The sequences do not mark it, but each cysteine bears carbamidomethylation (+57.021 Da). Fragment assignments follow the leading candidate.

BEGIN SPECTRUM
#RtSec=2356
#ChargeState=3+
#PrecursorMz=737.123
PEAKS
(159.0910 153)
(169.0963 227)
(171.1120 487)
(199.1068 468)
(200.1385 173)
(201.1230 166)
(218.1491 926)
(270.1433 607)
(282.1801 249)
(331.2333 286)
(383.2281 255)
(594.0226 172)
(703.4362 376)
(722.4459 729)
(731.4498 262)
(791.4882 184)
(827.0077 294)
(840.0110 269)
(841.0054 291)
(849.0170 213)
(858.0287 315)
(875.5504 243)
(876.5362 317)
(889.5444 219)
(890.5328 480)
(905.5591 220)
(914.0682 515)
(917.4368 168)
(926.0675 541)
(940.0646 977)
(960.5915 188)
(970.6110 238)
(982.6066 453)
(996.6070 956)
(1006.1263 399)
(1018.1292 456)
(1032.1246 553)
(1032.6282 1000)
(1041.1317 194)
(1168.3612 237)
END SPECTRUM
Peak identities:
1032.6282  b19(2+) isotope
940.0646  b17(2+)
996.6070  b18(2+)
218.1491  y2
270.1433  b3
1032.1246  b19(2+)
914.0682  y16(2+)
171.1120  a2
890.5328  b16(2+)
199.1068  b2
1006.1263  y18(2+)
703.4362  y19(3+)
331.2333  y3
731.4498  parent-NH3(3+)
383.2281  b4
282.1801  int. PAL
970.6110  y17(2+)
169.0963  int. PA
905.5591  y16-NH3(2+)
849.0170  y15-NH3(2+)
200.1385  y2-H2O
201.1230  y2-NH3
Candidate: TPALIALRYQLQRGVVVLAK (90%)
Chemical formula: C102H177N29O25
Calculated mass: 2208.3470 Da
Intensity explained: 65%
Bond coverage: 8 of 19

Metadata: Proteolytic enzyme: trypsin. Method used for fragmentation: HCD.